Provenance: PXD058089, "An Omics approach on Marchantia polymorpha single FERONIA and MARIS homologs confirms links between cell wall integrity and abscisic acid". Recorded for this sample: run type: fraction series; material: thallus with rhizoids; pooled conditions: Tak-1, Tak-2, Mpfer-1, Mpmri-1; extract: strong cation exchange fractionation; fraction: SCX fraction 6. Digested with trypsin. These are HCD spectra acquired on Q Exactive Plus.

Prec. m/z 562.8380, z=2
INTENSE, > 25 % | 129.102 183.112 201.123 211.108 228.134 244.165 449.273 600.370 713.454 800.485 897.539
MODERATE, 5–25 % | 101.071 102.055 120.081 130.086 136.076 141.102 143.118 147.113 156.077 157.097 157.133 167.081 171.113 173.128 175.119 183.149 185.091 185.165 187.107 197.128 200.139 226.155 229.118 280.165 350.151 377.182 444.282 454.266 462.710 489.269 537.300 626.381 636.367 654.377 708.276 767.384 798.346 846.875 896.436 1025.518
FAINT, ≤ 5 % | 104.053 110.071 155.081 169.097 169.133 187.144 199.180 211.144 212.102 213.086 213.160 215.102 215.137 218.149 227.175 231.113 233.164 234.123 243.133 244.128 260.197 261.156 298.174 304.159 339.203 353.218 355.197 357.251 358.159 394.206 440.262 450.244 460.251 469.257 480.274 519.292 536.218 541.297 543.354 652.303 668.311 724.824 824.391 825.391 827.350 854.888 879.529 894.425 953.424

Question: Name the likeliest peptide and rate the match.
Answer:
#1 INPSIGVSLPK (confident)

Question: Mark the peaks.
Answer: 897.539 -> y9; 449.273 -> y9++; 228.134 -> b2; 600.370 -> y6; 800.485 -> y8; 244.165 -> y2; 129.102 -> y1-H2O; 183.112 -> int. SI-H2O; 201.123 -> int. SI; 713.454 -> y7; 211.108 -> b2-NH3; 185.091 -> int. PS; 200.139 -> a2; 147.113 -> y1; 444.282 -> y4; 143.118 -> int. IG-CO; 157.097 -> int. GV; 280.165 -> int. PSI-H2O; 173.128 -> int. SI-CO; 130.086 -> y1-NH3; 171.113 -> int. IG; 167.081 -> int. PS-H2O; 226.155 -> y2-H2O; 454.266 -> int. PSIGV; 187.107 -> int. VS; 183.149 -> int. LP-CO; 212.102 -> int. NP; 211.144 -> int. LP; 543.354 -> y5; 169.097 -> int. VS-H2O; 541.297 -> int. PSIGVS; 244.128 -> int. GVS; 355.197 -> int. PSIG; 357.251 -> y3; 298.174 -> int. PSI; 879.529 -> y9-H2O; 394.206 -> b4-H2O

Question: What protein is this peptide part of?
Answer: U2A'/phosphoprotein 32 family A C-terminal domain-containing protein (AXG93_3822s1270, A0A176WLG5), residues 79 to 89.

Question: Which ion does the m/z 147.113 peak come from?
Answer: m/z 147.113 is assigned as y1, that is, the last residue (K), charge 1+.

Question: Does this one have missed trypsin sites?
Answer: No.